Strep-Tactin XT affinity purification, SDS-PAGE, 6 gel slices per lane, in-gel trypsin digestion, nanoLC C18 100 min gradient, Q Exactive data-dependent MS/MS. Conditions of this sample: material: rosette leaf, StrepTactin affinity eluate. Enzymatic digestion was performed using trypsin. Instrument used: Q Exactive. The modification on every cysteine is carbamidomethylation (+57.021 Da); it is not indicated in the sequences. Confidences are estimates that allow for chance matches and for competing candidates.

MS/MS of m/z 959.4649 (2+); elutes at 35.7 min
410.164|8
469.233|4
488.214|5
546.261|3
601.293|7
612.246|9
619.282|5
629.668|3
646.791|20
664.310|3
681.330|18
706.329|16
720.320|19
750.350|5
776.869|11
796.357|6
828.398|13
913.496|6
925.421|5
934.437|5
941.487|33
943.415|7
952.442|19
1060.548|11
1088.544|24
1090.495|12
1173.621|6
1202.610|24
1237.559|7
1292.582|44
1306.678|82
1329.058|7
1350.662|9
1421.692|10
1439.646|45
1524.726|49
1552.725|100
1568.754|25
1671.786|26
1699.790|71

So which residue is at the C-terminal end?
Serine (S)

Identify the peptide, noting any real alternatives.
1) MAFFDPSRPQDFLFIS, firm, 99%

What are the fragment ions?
  1552.725 b13
  1306.678 y11
  1699.790 b14
  1524.726 a13
  1439.646 b12
  1292.582 b11
  1568.754 y13
  646.791 b11²⁺
  720.320 b12²⁺
  952.442 b8
  681.330 int(PSRPQD)
  776.869 b13²⁺
  1421.692 y12
  612.246 b5
  488.214 int(PQDF)
  934.437 b8-H2O

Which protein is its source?
ATP sulfurylase 1, chloroplastic (APS1, Q9LIK9), residues 400 to 415.